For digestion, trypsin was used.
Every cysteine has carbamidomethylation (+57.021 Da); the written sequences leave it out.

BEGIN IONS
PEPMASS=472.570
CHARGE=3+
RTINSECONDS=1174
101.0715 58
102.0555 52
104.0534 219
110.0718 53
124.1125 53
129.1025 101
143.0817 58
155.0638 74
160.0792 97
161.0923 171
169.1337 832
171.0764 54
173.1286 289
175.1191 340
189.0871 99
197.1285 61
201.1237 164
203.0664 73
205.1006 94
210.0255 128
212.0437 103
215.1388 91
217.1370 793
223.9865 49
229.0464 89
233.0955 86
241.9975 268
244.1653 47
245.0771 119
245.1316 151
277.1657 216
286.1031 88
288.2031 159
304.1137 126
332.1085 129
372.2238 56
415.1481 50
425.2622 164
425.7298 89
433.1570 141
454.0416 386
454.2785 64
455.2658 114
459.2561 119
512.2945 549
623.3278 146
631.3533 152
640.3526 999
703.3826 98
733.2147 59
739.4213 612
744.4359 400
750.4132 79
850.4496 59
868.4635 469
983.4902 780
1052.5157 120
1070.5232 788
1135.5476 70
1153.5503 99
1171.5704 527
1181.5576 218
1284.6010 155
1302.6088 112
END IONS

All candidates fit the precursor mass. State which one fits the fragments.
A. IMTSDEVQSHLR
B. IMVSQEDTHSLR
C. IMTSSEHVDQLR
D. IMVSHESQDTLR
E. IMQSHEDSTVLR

A fits best.

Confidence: confident, 99%
Ions assigned:
- 101.0715: imm. Q
- 102.0555: imm. E
- 104.0534: imm. M
- 110.0718: imm. H
- 161.0923: TS-CO internal
- 171.0764: TS-H2O internal
- 175.1191: y1
- 189.0871: TS internal
- 203.0664: SD internal
- 205.1006: MT-CO internal
- 217.1370: a2
- 233.0955: MT internal
- 245.0771: DE internal
- 245.1316: b2
- 286.1031: TSD-H2O internal
- 288.2031: y2
- 304.1137: TSD internal
- 332.1085: SDE internal
- 425.2622: y3
- 425.7298: y7-H2O(2+)
- 433.1570: TSDE internal
- 512.2945: y4
- 623.3278: y5-NH3
- 640.3526: y5
- 739.4213: y6
- 850.4496: y7-H2O
- 868.4635: y7
- 983.4902: y8
- 1052.5157: y9-H2O
- 1070.5232: y9
- 1153.5503: y10-H2O
- 1171.5704: y10
- 1284.6010: y11-H2O
- 1302.6088: y11